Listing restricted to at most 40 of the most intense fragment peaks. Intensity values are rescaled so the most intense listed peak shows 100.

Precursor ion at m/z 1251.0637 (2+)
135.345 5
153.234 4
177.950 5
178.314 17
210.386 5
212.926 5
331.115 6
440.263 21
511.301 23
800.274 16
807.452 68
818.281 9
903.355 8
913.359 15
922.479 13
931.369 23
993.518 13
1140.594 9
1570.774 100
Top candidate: EEDESGGGGLPADFFADPAQAPAPR
Assignment confidence: 90%
Modified residues: none; Formula: C108H157N29O40; Precursor error: -0.6 ppm; Share of listed intensity explained: 85%; Species: Rhodotorula toruloides; Observed mass: 2500.113 Da; Residues the ladder does not order: E1-G9, P11-F14, P18-Q20, P22-R25
Marked peaks:
440.263 y(4)+
511.301 y(5)+
807.452 y(8)+
922.479 y(9)+
993.518 y(10)+
1140.594 y(11)+
1570.774 y(15)+
818.281 b(9)+
931.369 b(10)+
800.274 b(9)-H2O+
913.359 b(10)-H2O+

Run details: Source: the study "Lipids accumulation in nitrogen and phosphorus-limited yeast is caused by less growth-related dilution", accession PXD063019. Organisms in this study: Yarrowia lipolytica and Rhodotorula toruloides. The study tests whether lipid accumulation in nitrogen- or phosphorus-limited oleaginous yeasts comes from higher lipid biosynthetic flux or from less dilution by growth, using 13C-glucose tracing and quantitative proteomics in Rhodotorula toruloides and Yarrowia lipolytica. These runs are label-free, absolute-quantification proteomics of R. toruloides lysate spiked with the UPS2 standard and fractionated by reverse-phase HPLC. Experimental condition: strain: IFO0880; material: cells; method: label-free data-dependent acquisition, Orbitrap Fusion Lumos. Protease for the digest: trypsin. Precursors were fragmented using HCD.